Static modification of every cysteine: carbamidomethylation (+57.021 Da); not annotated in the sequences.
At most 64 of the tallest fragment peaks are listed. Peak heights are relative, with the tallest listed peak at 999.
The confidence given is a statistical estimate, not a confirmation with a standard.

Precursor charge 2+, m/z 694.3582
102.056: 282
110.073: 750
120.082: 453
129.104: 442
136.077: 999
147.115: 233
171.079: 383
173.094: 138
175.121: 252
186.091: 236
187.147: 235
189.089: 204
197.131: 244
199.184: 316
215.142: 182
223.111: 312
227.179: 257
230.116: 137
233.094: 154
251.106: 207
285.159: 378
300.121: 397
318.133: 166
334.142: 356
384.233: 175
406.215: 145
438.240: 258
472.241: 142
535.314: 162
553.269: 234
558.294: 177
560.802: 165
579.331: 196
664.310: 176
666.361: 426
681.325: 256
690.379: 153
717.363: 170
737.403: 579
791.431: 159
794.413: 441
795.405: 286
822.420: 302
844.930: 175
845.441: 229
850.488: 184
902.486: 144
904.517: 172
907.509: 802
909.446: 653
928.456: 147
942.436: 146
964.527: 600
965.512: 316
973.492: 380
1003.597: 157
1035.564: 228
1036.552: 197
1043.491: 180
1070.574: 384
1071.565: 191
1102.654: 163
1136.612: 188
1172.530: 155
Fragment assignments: 175.121 = y1 +R; 579.331 = y5; 666.361 = y6 +S; 737.403 = y7 +A; 850.488 = y8 +L; 907.509 = y9 +G; 1070.574 = y10 +Y; 189.089 = b2 +ST; 318.133 = b3 +E; 406.215 = y3-NH3; 171.079 = b2-H2O; 300.121 = b3-H2O; 102.056 = Imm-E; 120.082 = Imm-F; 136.077 = Imm-Y
Ranked matches:
1. STEYGLASGVFTR	very strong
Mods: none | Error: +17.2 ppm | Explained intensity: 32% | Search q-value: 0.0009 | From protein: Mitochondrial 10-formyltetrahydrofolate dehydrogenase (ALDH1L2, Q3SY69) | Taxon: Homo sapiens | Termini: one end was not made by the enzyme | Residues the ladder does not order: S1-T2, G9-T12

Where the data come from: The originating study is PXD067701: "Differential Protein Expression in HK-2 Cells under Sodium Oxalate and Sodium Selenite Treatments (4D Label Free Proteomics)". Species: Homo sapiens. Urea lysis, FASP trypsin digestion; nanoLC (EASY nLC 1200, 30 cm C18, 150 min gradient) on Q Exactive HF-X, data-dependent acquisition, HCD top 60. The proteins underwent trypsin digestion. Fragmentation method: HCD.